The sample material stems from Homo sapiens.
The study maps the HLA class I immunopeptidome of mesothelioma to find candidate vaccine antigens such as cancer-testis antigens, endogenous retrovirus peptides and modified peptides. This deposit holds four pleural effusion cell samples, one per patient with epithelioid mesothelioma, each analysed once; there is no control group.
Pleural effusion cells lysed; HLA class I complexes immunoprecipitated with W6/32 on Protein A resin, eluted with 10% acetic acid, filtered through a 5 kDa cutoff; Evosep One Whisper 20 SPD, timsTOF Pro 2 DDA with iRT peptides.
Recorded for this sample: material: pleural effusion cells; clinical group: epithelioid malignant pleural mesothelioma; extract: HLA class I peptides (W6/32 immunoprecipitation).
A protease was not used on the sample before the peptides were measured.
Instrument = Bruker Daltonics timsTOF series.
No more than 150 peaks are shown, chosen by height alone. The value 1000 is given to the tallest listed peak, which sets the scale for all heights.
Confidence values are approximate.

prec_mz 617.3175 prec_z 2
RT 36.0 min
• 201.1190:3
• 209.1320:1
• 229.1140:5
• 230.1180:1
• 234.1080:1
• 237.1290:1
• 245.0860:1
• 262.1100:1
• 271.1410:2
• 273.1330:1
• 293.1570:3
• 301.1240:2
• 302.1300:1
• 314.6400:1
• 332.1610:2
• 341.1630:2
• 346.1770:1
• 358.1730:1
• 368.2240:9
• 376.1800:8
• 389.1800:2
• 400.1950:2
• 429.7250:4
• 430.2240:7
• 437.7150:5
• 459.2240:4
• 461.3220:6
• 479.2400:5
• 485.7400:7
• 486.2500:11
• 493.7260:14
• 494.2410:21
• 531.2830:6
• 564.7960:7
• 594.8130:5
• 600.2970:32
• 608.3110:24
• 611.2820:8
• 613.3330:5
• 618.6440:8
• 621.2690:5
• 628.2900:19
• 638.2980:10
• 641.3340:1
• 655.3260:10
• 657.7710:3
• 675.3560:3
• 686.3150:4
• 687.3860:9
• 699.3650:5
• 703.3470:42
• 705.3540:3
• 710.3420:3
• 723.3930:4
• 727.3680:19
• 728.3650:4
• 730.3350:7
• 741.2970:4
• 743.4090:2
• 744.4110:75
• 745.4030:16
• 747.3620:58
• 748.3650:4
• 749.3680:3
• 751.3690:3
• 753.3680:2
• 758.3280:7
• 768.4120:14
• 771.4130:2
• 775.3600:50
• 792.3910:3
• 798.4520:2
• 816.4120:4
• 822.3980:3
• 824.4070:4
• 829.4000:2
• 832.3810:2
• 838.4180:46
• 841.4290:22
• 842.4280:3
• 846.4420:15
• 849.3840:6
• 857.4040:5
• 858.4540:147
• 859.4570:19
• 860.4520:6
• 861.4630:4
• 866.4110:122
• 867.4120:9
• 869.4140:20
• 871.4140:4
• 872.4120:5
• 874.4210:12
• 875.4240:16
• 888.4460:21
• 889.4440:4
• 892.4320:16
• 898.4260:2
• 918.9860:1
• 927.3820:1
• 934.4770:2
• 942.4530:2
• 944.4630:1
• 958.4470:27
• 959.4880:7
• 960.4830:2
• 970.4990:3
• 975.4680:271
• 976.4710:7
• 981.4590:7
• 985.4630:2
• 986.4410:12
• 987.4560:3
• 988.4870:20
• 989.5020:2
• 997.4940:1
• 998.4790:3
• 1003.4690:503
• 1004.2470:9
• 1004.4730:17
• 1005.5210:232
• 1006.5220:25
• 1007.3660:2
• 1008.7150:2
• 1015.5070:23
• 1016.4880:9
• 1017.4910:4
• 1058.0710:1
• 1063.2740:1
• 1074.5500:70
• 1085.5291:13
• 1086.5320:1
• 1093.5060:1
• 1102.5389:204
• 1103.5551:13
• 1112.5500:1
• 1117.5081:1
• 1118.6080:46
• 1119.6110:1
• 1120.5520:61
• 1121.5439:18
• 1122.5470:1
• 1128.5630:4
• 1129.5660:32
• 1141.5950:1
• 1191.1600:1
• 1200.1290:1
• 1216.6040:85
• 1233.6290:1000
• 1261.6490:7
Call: DLFNGRYHVI [0.99]
Monoisotopic mass: 1232.6302 Da | Precursor mass error: -7.9 ppm | Bonds covered: 9 of 9 | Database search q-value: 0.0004 | Residues the ladder does not order: none
Annotated peaks: 229.1140 = b2; 230.1180 = b2 M+1; 237.1290 = internal HV; 273.1330 = internal YH-CO; 301.1240 = internal YH; 358.1730 = b3-H2O; 368.2240 = y3; 400.1950 = internal YHV; 493.7260 = b8-NH3^2; 608.3110 = precursor-H2O^2; 675.3560 = a6; 687.3860 = y5; 703.3470 = b6; 744.4110 = y6; 745.4030 = y6 M+1; 838.4180 = a7; 841.4290 = y7-NH3; 842.4280 = y7-NH3 M+1; 849.3840 = b7-NH3; 858.4540 = y7; 859.4570 = y7 M+1; 860.4520 = y7 M+2; 861.4630 = y7 M+3; 866.4110 = b7; 867.4120 = b7 M+1; 975.4680 = a8; 976.4710 = a8 M+1; 985.4630 = b8-H2O; 986.4410 = b8-NH3; 987.4560 = b8-NH3 M+1; 988.4870 = y8-NH3; 989.5020 = y8-NH3 M+1; 1003.4690 = b8; 1004.4730 = b8 M+1; 1005.5210 = y8; 1006.5220 = y8 M+1; 1074.5500 = a9; 1102.5389 = b9; 1103.5551 = b9 M+1; 1118.6080 = y9; 1119.6110 = y9 M+1; 1233.6290 = precursor